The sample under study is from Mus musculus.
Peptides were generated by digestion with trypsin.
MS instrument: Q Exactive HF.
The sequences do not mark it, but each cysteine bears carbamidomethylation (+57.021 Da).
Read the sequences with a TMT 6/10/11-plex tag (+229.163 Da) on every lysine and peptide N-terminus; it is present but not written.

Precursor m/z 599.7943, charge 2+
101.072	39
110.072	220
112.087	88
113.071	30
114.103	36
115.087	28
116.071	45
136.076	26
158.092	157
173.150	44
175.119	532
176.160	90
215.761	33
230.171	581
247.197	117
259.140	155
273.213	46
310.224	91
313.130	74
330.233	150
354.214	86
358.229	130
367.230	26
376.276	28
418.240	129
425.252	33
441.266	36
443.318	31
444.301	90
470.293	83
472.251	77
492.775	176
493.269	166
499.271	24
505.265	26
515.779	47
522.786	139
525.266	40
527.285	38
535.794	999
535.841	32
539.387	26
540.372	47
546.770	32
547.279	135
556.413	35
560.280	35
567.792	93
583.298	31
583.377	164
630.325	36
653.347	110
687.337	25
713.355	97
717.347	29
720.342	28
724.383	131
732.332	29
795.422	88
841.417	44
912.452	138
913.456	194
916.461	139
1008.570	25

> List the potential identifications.
QM(ox)M(ox)EAATR
Conf.: confident
Could also be: none found

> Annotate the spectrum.
175.119: y1; 418.240: y4; 547.279: y5; 358.229: b1; 505.265: b2; 158.092: y1-NH3; 259.140: y2-NH3; 630.325: y6-CH4SO; 441.266: b2-CH4SO; 717.347: b4-CH4SO; 330.233: a1; 567.792: p-CH4SO 2+; 101.072: imm. Q; 112.087: imm. R-NH3; 230.171: whole tag

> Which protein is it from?
U4/U6 small nuclear ribonucleoprotein Prp3 (Prpf3, Q922U1), residues 144 to 151.

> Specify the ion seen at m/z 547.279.
Identity of m/z 547.279: y5 - the last 5 residues (EAATR), charge 1+.

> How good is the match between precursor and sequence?
The m/z calculates to 599.7915, so the error is +4.6 ppm.